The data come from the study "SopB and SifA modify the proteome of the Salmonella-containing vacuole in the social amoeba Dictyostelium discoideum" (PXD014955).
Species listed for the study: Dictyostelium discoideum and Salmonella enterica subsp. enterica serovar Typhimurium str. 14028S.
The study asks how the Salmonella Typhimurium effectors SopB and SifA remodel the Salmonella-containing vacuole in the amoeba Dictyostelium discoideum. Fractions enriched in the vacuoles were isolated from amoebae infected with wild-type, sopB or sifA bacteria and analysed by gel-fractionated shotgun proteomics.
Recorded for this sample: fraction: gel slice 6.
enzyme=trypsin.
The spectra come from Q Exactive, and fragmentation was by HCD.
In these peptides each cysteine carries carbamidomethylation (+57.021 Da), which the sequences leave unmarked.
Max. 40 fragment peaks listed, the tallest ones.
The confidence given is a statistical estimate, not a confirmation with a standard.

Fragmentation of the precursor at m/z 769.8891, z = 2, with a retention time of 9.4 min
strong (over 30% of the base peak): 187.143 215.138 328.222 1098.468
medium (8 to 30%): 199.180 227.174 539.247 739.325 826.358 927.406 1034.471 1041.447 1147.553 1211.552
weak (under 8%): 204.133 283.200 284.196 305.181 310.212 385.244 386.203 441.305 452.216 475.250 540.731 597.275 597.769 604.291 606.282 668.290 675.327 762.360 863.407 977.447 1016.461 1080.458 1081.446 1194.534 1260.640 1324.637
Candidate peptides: {"TIIIGNTSAESM[Oxidation]TGK": "99%"}
Mods: oxidation on M12 | Calculated monoisotopic mass: 1537.7658 Da | Backbone bonds with an ion: 12 of 14 | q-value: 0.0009 | Protein match: Proliferation-associated protein A (prlA, Q1ZXG4) | Location: 130-144 | Taxon: Dictyostelium discoideum | Neutral mass: 1537.764 Da | Specificity: one end was not made by the enzyme | Order not shown by the fragments: T1-I2, G14-K15
Explained peaks: 204.133 y2, 305.181 y3, 452.216 y4, 539.247 y5, 668.290 y6, 739.325 y7, 826.358 y8, 927.406 y9, 1041.447 y10, 1098.468 y11, 1211.552 y12, 606.282 y12(2+), 1324.637 y13, 215.138 b2, 328.222 b3, 441.305 b4, 475.250 y5-CH4SO, 604.291 y6-CH4SO, 675.327 y7-CH4SO, 762.360 y8-CH4SO, 863.407 y9-CH4SO, 977.447 y10-CH4SO, 1034.471 y11-CH4SO, 1080.458 y11-H2O, 1081.446 y11-NH3, 540.731 y11-H2O(2+), 1147.553 y12-CH4SO, 1194.534 y12-NH3, 597.275 y12-H2O(2+), 597.769 y12-NH3(2+), 1260.640 y13-CH4SO, 310.212 b3-H2O, 187.143 a2, 199.180 internal-II-CO, 227.174 internal-II, 284.196 internal-IIG, 386.203 internal-IGNT